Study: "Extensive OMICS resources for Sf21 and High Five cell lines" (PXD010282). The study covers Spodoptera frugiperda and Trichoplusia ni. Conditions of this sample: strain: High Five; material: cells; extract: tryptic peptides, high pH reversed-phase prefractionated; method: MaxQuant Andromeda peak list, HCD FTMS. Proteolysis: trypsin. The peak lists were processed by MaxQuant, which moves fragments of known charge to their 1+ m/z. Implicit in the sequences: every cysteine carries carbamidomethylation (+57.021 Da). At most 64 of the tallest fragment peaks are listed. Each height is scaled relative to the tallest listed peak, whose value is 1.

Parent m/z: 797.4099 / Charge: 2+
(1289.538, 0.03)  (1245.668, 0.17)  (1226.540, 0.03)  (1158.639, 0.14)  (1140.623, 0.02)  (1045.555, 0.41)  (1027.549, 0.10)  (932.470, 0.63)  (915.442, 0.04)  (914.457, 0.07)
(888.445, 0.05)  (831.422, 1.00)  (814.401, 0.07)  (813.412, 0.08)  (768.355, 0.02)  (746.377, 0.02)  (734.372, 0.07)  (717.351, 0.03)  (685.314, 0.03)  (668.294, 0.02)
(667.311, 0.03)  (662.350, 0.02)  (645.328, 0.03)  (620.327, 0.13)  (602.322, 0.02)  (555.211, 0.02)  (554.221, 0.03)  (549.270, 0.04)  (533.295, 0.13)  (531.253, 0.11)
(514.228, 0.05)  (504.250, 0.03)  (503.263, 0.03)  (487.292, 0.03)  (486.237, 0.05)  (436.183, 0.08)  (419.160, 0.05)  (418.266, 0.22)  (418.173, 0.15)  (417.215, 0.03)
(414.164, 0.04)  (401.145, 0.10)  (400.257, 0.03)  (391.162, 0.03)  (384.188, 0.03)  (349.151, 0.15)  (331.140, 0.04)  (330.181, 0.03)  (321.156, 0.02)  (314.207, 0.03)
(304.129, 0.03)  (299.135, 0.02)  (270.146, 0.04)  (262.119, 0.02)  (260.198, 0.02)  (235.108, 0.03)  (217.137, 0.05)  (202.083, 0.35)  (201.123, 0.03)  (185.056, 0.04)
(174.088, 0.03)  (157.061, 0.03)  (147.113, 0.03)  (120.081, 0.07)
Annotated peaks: 147.113 y1; 260.198 y2; 418.266 y4; 533.295 y5; 620.327 y6; 734.372 y7; 831.422 y8; 932.470 y9; 1045.555 y10; 1158.639 y11; 1245.668 y12; 202.083 b2; 349.151 b3; 436.183 b4; 549.270 b5; 662.350 b6; 400.257 y4-18; 813.412 y8-18; 814.401 y8-17; 914.457 y9-18; 915.442 y9-17; 1027.549 y10-18; 1140.623 y11-18; 185.056 b2-17; 331.140 b3-18; 418.173 b4-18; 419.160 b4-17; 531.253 b5-18; 645.328 b6-17; 746.377 b7-17; 174.088 a2; 321.156 a3; 201.123 internal SL; 235.108 internal FS; 262.119 internal NF; 299.135 internal PNS; 314.207 internal SLL; 414.164 internal PNSN[+0.9840]; 120.081 immonium F
Call: SNFSLLTPNSN[+0.9840]GTIK (99%)
Modified residues: deamidation on N11
Precursor error: +0.4 ppm
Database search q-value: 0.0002
Protein's organism: Trichoplusia ni
Observed mass: 1592.805 Da